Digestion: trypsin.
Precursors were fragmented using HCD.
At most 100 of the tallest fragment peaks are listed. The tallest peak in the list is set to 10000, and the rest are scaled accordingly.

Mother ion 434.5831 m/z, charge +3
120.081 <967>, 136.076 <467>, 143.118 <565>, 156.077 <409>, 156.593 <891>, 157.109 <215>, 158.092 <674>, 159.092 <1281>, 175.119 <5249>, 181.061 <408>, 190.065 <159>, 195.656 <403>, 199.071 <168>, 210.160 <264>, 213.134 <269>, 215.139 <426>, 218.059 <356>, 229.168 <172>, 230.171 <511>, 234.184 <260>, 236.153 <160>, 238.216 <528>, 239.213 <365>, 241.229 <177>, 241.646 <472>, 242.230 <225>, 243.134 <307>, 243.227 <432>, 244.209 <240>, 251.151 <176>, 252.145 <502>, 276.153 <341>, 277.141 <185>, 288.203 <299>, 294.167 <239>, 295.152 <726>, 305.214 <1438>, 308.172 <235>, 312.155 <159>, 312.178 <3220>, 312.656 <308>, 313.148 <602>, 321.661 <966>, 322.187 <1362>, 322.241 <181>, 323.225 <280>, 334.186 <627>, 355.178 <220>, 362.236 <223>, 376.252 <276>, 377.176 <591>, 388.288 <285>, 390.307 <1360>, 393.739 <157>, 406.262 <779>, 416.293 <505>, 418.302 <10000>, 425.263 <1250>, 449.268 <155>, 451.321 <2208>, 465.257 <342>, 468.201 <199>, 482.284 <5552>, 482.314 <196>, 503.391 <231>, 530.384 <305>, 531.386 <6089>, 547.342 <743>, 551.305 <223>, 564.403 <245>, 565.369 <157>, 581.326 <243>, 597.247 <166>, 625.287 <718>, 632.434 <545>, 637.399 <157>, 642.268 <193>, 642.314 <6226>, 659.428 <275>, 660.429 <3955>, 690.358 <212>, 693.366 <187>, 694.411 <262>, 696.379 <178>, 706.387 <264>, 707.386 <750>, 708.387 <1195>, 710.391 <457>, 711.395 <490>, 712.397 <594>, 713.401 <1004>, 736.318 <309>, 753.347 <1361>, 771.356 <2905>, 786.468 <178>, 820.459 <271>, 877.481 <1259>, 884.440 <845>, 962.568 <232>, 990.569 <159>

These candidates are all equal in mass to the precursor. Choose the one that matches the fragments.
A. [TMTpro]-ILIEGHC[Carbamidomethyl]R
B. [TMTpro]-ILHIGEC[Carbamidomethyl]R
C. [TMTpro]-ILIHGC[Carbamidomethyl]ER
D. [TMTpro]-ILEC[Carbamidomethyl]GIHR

It's D: [TMTpro]-ILEC[Carbamidomethyl]GIHR. The b and y ions that match come to 5 for A, 5 for B, 5 for C and 17 for D.

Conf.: 99%
Peak assignments:
m/z 156.593: y_2^2
m/z 157.109: y_1-H2O
m/z 158.092: y_1-NH3
m/z 175.119: y_1
m/z 190.065: internal C[Carbamidomethyl]G-CO
m/z 213.134: y_3^2
m/z 215.139: internal LE-CO
m/z 218.059: internal C[Carbamidomethyl]G
m/z 241.646: y_4^2
m/z 243.134: internal LE
m/z 251.151: internal IH
m/z 294.167: y_2-H2O
m/z 295.152: y_2-NH3
m/z 305.214: tag ion
m/z 308.172: internal GIH
m/z 312.178: y_2
m/z 313.148: y_5-NH3^2
m/z 321.661: y_5^2
m/z 377.176: y_6-H2O^2
m/z 390.307: a_1
m/z 418.302: b_1
m/z 425.263: y_3
m/z 465.257: y_4-NH3
m/z 468.201: internal C[Carbamidomethyl]GIH
m/z 482.284: y_4
m/z 503.391: a_2
m/z 531.386: b_2
m/z 625.287: y_5-NH3
m/z 632.434: a_3
m/z 642.314: y_5
m/z 660.429: b_3
m/z 753.347: y_6-H2O
m/z 771.356: y_6
m/z 820.459: b_4
m/z 877.481: b_5
m/z 884.440: y_7
m/z 962.568: a_6
m/z 990.569: b_6